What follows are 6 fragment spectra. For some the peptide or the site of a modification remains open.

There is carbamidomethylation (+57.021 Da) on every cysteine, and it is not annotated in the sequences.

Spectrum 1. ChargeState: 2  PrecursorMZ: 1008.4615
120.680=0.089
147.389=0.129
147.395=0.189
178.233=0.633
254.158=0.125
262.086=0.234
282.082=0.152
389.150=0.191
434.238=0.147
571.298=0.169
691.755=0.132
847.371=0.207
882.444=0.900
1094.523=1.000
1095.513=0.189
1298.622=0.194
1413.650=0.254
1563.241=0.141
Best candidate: LTCEVDGFPDPDVHWTK, good, 90%
Peak labels:
m/z 262.086: internal TC
m/z 389.150: internal CEV
m/z 434.238: y3
m/z 571.298: y4
m/z 882.444: y7
m/z 1094.523: y9
m/z 1298.622: y11
m/z 1413.650: y12

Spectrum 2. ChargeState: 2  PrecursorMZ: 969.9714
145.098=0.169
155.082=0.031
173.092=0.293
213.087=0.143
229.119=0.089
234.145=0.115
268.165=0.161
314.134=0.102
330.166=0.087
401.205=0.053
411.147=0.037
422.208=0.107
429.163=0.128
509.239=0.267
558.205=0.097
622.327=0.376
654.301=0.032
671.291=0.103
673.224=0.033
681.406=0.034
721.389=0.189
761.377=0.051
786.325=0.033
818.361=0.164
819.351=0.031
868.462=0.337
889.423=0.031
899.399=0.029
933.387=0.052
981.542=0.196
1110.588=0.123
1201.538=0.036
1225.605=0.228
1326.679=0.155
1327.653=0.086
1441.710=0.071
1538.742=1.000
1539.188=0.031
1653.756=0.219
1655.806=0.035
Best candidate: ATIDPDTDELFVLSGMSK, fair, 65% / ATLDPDTDELFVLSGMSK, speculative, 35%
Mass alone cannot separate the I and L versions.
Peak labels (first sequence):
m/z 145.098: a2
m/z 155.082: b2-H2O
m/z 173.092: b2
m/z 213.087: internal DP
m/z 229.119: internal ID
m/z 234.145: y2
m/z 268.165: b3-H2O
m/z 314.134: internal PDT
m/z 330.166: internal TID
m/z 401.205: b4
m/z 422.208: y4
m/z 429.163: internal DPDT
m/z 509.239: y5
m/z 558.205: internal PDTDE
m/z 622.327: y6
m/z 671.291: internal PDTDEL
m/z 721.389: y7
m/z 868.462: y8
m/z 981.542: y9
m/z 1110.588: y10
m/z 1225.605: y11
m/z 1326.679: y12
m/z 1441.710: y13
m/z 1538.742: y14
m/z 1653.756: y15

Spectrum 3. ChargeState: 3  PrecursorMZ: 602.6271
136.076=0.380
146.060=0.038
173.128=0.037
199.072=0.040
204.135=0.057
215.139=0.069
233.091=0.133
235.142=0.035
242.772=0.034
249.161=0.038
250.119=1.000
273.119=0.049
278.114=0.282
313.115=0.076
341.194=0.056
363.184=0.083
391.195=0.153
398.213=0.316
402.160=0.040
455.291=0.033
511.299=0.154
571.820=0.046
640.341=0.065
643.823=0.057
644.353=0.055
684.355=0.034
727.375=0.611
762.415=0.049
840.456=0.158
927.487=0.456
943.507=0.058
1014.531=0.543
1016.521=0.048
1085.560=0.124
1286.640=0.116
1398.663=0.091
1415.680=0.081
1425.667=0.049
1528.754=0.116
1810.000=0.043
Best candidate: NYIESNASSISEIGHGK, firm, 99%
Peak labels:
m/z 136.076: imm Y
m/z 204.135: y2
m/z 250.119: a2
m/z 273.119: internal SNA
m/z 278.114: b2
m/z 341.194: y3
m/z 391.195: b3
m/z 398.213: y4
m/z 402.160: internal ESNA
m/z 511.299: y5
m/z 640.341: y6
m/z 643.823: y13²⁺
m/z 727.375: y7
m/z 840.456: y8
m/z 927.487: y9
m/z 1014.531: y10
m/z 1085.560: y11
m/z 1286.640: y13
m/z 1398.663: y14-NH3
m/z 1415.680: y14
m/z 1528.754: y15

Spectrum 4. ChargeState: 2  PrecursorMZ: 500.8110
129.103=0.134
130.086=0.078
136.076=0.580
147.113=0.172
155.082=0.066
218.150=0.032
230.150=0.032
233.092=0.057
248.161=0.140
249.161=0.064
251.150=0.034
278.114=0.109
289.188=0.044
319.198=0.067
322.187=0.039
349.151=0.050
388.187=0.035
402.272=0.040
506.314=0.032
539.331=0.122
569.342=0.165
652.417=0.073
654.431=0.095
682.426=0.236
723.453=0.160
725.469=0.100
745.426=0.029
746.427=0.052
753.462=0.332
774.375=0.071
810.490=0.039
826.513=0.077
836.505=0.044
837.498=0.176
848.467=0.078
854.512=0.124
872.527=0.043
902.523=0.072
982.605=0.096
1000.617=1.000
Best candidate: LRDIAIATK, firm, 99%
Peak labels:
m/z 129.103: y1-H2O
m/z 130.086: y1-NH3
m/z 147.113: y1
m/z 230.150: y2-H2O
m/z 248.161: y2
m/z 319.198: y3
m/z 569.342: b5
m/z 654.431: a6
m/z 682.426: b6
m/z 725.469: a7
m/z 753.462: b7
m/z 826.513: a8
m/z 836.505: b8-H2O
m/z 854.512: b8
m/z 1000.617: parent

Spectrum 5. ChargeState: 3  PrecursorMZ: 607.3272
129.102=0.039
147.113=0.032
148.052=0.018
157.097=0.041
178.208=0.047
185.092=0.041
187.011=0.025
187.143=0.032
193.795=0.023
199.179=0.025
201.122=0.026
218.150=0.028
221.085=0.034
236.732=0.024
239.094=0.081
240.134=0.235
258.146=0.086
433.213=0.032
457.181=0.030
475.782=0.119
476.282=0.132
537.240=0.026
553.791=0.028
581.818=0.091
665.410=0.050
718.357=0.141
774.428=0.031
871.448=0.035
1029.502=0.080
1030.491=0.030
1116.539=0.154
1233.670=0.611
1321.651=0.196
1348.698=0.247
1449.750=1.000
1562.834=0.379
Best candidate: GSLLTDAPDERPPPARK, firm, 99%
Peak labels:
m/z 129.102: y1-H2O
m/z 147.113: y1
m/z 201.122: internal SL
m/z 240.134: b3-H2O
m/z 258.146: b3
m/z 475.782: y8²⁺
m/z 476.282: y8²⁺ isotope
m/z 581.818: y10²⁺
m/z 665.410: y6
m/z 1233.670: y11
m/z 1348.698: y12
m/z 1449.750: y13
m/z 1562.834: y14

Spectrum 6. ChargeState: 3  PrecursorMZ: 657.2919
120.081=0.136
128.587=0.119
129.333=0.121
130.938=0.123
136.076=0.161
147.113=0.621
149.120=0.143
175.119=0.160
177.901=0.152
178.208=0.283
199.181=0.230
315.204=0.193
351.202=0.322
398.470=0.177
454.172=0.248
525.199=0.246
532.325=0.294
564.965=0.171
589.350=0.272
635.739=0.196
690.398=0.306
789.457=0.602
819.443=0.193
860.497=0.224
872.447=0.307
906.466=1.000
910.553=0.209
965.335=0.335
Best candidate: YHDASM[Oxidation]EDVSETGPLFR, good, 90%
Peak labels:
m/z 120.081: imm F
m/z 136.076: imm Y
m/z 175.119: y1
m/z 532.325: y4
m/z 589.350: y5
m/z 690.398: y6
m/z 819.443: y7
m/z 906.466: y8
m/z 965.335: b8

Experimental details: The study's record names Spodoptera frugiperda and Trichoplusia ni. Digestion was done with trypsin. Where isotope peaks gave a fragment's charge, it was converted to its singly charged m/z.